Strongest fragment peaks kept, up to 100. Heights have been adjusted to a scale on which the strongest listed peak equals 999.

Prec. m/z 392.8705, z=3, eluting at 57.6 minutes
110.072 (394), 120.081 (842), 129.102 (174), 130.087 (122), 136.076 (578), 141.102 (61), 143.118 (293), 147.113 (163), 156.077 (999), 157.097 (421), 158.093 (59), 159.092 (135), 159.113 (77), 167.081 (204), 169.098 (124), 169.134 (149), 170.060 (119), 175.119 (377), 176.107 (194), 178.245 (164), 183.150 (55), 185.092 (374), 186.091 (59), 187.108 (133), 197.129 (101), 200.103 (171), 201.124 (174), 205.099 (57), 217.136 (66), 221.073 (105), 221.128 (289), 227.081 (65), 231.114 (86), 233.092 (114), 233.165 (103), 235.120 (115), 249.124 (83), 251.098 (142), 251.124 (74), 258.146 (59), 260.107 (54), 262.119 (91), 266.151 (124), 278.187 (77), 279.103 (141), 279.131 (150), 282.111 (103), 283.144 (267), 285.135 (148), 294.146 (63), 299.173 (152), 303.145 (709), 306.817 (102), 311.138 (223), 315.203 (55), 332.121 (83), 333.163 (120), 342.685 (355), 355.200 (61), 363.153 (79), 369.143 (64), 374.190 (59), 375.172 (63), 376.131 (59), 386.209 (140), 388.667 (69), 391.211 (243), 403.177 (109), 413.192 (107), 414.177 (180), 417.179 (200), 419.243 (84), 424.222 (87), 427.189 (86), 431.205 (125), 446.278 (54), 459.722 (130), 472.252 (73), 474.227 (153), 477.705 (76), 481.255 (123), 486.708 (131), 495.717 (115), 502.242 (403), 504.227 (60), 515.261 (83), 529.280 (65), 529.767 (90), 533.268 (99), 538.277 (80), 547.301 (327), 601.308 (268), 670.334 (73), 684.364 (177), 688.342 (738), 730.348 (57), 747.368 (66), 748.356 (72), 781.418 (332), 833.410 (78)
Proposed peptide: FTFPHQLMR
Confidence: confident
Monoisotopic mass: 1175.5910 Da; Explained intensity: 22%; Neutral mass: 1175.590 Da
Fragment ions: 110.072 H immonium, 120.081 F immonium, 158.093 y1-NH3, 175.119 y1, 221.128 a2, 231.114 b2-H2O, 249.124 b2, 342.685 y5(2+), 391.211 y6(2+), 419.243 y3, 515.261 y8(2+), 547.301 y4, 684.364 y5, 781.418 y6

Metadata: The sample analysed here came from Moorella thermoacetica ATCC 39073. Experimental condition: strain: ATCC 39073. Proteolytic enzyme: trypsin. Spectra were acquired by HCD fragmentation; the instrument was Orbitrap Fusion Lumos.